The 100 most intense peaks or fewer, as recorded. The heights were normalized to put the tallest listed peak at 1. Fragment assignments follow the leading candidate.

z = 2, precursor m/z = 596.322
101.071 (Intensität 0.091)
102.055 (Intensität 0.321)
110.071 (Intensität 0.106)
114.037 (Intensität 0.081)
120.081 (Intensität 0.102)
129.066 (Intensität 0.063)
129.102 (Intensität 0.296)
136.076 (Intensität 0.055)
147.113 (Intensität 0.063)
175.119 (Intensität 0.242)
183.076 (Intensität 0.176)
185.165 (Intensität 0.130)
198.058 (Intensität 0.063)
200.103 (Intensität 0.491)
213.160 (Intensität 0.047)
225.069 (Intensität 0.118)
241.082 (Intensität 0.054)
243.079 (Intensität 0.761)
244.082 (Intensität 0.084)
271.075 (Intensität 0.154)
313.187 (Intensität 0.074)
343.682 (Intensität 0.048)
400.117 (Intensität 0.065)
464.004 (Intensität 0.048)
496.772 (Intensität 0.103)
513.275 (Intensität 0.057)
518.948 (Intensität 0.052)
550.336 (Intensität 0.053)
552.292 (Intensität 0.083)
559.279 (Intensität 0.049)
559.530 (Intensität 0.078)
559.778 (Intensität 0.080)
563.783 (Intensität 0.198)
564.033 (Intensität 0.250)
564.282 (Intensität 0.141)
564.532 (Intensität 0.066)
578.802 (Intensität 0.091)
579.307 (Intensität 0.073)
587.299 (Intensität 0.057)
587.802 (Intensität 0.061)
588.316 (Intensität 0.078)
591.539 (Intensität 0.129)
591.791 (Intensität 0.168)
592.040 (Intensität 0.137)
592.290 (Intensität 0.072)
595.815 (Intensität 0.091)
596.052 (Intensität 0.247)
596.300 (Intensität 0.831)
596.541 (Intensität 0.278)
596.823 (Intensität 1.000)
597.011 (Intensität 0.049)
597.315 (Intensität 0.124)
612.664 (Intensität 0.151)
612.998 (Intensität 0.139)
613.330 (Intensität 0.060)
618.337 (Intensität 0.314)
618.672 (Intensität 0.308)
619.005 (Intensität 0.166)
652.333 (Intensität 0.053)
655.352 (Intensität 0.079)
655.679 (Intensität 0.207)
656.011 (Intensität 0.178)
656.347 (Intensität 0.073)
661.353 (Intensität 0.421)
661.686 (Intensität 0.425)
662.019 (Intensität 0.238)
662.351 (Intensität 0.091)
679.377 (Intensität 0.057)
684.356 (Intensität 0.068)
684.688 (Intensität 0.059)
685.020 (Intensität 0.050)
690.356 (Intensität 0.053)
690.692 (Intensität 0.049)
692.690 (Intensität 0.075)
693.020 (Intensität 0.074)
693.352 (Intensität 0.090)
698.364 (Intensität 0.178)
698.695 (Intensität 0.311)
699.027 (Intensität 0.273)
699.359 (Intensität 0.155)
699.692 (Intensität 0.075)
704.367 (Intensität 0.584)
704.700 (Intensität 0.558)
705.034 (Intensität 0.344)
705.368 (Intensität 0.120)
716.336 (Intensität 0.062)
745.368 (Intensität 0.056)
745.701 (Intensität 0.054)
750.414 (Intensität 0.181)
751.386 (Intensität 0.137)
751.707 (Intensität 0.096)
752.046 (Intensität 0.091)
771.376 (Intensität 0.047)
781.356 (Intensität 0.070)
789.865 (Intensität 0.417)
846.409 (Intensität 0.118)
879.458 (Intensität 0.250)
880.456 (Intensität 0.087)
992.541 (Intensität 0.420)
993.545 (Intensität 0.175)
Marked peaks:
ion	m/z
y1	147.113
y4	550.336
y5	679.377
y6	750.414
y7	879.458
y8	992.541
y8^2	496.772
b2	200.103
b3	313.187
y1-H2O	129.102
y9-NH3^2	552.292
b2-NH3	183.076
imm. Q	101.071
imm. E	102.055
imm. F	120.081
y7 13C	880.456
y8 13C	993.545
Proposed peptide: AQLEAEFQKK
Assignment confidence: 99%
Lower-ranked matches: none in contention
Elemental formula: C53H86N14O17; Bonds covered: 6 of 9; Observed mass: 1190.629 Da; Stretches of unproven order: A1-Q2, F7-K9

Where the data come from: Enzyme: trypsin. Instrument used: Orbitrap Exploris 480. Fragmentation used: HCD.